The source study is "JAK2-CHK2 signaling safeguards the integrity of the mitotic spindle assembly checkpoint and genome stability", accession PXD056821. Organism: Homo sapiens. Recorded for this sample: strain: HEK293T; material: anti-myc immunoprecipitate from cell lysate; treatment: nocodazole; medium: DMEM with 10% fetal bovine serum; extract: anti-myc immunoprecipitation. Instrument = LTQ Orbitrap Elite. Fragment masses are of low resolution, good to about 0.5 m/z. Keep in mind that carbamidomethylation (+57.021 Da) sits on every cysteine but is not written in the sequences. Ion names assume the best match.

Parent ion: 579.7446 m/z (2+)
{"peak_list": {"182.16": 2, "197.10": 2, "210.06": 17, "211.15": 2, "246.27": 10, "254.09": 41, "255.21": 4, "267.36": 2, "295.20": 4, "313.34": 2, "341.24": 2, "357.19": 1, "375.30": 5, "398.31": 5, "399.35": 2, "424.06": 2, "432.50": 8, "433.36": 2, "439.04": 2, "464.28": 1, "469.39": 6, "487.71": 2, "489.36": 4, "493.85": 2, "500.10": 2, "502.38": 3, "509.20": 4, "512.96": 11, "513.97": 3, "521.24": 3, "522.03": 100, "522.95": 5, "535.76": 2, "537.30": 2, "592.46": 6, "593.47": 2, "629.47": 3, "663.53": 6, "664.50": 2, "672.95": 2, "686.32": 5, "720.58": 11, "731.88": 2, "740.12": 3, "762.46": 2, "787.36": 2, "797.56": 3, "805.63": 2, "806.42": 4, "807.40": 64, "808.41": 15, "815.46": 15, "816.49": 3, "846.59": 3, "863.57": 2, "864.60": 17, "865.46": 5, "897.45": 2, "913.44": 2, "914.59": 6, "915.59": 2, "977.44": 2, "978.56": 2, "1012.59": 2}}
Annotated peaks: {"246.27": "y2 +VK", "375.30": "y3 +E", "432.50": "y4 +G", "592.46": "y5 +C", "663.53": "y6 +A", "720.58": "y7 +G", "807.40": "y8 +S", "864.60": "y9 +G", "489.36": "y10 2+ +L", "295.20": "b2 +T(+79.97)L", "1012.59": "b10", "846.59": "y9-H2O", "197.10": "b2-H3PO4", "254.09": "b3-H3PO4", "341.24": "b4-H3PO4", "398.31": "b5-H3PO4", "469.39": "b6-H3PO4", "629.47": "b7-H3PO4", "686.32": "b8-H3PO4", "815.46": "b9-H3PO4", "914.59": "b10-H3PO4", "267.36": "a2", "433.36": "y4 iso1", "593.47": "y5 iso1", "664.50": "y6 iso1", "808.41": "y8 iso1", "816.49": "b9-H3PO4 iso1", "865.46": "y9 iso1", "915.59": "b10-H3PO4 iso1"}
Call: T(+79.97)LGSGACGEVK
Match probability: 99%
Next best: -
PTMs: phosphorylation on T1
Calculated mass: 1157.4788 Da
Intensity explained: 56%
Bond coverage: 10 of 10
Organism: Homo sapiens
Residues whose order the peaks leave open: none